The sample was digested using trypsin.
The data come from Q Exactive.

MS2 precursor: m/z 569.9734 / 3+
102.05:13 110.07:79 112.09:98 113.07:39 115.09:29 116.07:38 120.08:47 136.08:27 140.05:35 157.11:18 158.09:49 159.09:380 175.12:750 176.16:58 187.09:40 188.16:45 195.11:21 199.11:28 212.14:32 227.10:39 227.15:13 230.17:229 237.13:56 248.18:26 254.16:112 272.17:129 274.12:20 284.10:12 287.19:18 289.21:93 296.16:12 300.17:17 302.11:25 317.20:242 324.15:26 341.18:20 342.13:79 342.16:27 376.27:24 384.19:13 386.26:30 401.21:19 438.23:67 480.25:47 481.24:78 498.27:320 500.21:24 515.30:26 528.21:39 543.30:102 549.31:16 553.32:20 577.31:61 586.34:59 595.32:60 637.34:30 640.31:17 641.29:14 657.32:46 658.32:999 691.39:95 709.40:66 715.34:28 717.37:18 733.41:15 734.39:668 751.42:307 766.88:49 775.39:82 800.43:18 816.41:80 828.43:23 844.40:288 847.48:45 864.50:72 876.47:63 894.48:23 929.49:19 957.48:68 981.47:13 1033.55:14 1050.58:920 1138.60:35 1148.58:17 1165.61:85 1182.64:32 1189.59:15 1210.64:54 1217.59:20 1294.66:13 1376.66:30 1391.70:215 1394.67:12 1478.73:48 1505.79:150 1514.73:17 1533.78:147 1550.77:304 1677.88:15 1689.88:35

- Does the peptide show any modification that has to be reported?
  Yes. Modification list: a TMT 6/10/11-plex tag on the N-terminus.

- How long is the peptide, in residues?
  It has 12 residues.

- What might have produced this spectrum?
  * (tmt)-SPEDWIPRPPER (99%)

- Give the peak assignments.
  y(1) = 175.12 | y(3) = 401.21 | y(4) = 498.27 | y(6) = 751.42 | y(7) = 864.50 | y(8) = 1050.58 | y(9) = 1165.61 | y(10) = 1294.66 | y(11) = 1391.70 | b(1) = 317.20 | b(3) = 543.30 | b(4) = 658.32 | b(5) = 844.40 | b(6) = 957.48 | b(8) = 1210.64 | b(11) = 1533.78 | y(1)-H2O = 157.11 | y(1)-NH3 = 158.09 | y(3)-NH3 = 384.19 | y(4)-H2O = 480.25 | y(4)-NH3 = 481.24 | y(5)-NH3 = 637.34 | y(6)-H2O = 733.41 | y(6)-NH3 = 734.39 | y(7)-NH3 = 847.48 | y(8)-NH3 = 1033.55 | y(9)-NH3 = 1148.58 | b(4)-H2O = 640.31 | a(1) = 289.21 | a(2) = 386.26 | a(3) = 515.30 | a(5) = 816.41 | a(6) = 929.49 | a(8) = 1182.64 | a(11) = 1505.79 | internal PP = 195.11 | internal PE-CO = 199.11 | internal PE = 227.10 | internal PR = 254.16 | internal WI-CO = 272.17 | internal DW-CO = 274.12 | internal WI = 300.17 | internal DW = 302.11 | internal PPE = 324.15 | internal PED = 342.13 | internal PEDW = 528.21 | internal WIPR = 553.32 | internal PRPPE = 577.31 | internal PEDWI = 641.29 | immonium E = 102.05 | immonium R-NH3 = 112.09 | immonium W = 159.09 | tag ion = 230.17

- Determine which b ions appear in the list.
  b1, b3, b4, b5, b6, b8 and b11.

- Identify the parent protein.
  Lissencephaly-1 homolog (v1g242515, A7S338), residues 88 to 99.